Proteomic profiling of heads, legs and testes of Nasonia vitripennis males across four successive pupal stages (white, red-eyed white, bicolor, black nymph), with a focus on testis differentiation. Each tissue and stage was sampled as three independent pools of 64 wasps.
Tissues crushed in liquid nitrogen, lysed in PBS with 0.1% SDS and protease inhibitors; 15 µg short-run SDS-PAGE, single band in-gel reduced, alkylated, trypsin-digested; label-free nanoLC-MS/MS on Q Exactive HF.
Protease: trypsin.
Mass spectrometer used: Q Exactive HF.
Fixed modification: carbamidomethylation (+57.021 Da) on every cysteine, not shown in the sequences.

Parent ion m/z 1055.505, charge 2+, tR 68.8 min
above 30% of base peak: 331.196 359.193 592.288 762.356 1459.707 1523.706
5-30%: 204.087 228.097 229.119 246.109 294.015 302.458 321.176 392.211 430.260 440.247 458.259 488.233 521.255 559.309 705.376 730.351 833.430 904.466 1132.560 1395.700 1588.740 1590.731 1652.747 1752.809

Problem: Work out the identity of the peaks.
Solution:
ion	m/z
b3-H2O	228.097
int(VE)	229.119
b3	246.109
y3	321.176
a4	331.196
b4	359.193
y4	392.211
b5-H2O	440.247
b5	458.259
y5	521.255
y6	592.288
y7	705.376
y14-CH4SO++	730.351
y14++	762.356
y8	833.430
y9	904.466
y14-CH4SO	1459.707
y14	1523.706
y15-CH4SO	1588.740
y15	1652.747

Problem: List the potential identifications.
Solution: TSGIVEPM[Oxidation]M[Oxidation]DLAQIAEASSK
Assignment confidence: confident, 99%

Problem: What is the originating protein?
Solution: Eukaryotic translation initiation factor 3 subunit F (A0A7M6UMU5), residues 180 to 199; number of other genes with the same peptide: 2.

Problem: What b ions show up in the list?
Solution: b3, b4 and b5.

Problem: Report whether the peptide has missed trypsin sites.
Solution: Zero.